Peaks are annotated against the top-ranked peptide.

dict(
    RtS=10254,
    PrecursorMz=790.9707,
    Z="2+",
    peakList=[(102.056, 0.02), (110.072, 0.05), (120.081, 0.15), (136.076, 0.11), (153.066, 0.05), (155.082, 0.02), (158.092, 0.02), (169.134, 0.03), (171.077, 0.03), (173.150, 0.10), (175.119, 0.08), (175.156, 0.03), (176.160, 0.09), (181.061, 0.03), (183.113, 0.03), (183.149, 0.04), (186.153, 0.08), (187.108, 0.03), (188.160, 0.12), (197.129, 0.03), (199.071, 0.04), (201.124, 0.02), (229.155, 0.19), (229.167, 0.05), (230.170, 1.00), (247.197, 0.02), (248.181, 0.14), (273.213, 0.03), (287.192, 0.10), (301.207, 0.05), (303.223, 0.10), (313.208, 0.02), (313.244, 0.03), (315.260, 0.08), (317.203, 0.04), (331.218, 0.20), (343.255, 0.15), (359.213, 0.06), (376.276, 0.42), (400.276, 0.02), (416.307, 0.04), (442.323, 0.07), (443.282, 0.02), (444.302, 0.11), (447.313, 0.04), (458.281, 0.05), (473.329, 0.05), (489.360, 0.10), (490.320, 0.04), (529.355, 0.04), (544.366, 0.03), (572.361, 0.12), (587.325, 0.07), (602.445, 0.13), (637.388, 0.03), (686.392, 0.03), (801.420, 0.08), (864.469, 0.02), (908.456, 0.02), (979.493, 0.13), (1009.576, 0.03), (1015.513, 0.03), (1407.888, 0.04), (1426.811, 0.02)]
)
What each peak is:
376.276: y1 +K[TMT6plex]
489.360: y2 +L
602.445: y3 +L
1009.576: y6 +YED
331.218: b1 +[TMT6plex]-T
444.302: b2 +L
572.361: b3 +Q
864.469: b5 +YE
979.493: b6 +D
303.223: a1
416.307: a2
544.366: a3
102.056: imm(E)
136.076: imm(Y)
230.170: cleaved tag
Rank 1: [TMT6plex]-TLQYEDLLK[TMT6plex] (99%)
Formula: C67[13C]8H123N13[15N]2O21
Mass error: +2.6 ppm
Explained intensity: 49%
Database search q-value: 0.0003
Species: Emiliania huxleyi
Observed mass: 1579.927 Da
Order taken from the database: Y4-E5

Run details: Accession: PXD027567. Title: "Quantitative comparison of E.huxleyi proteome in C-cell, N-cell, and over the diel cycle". This one is from Emiliania huxleyi. enzyme=trypsin. Fragmentation by HCD; spectra measured on Q Exactive HF.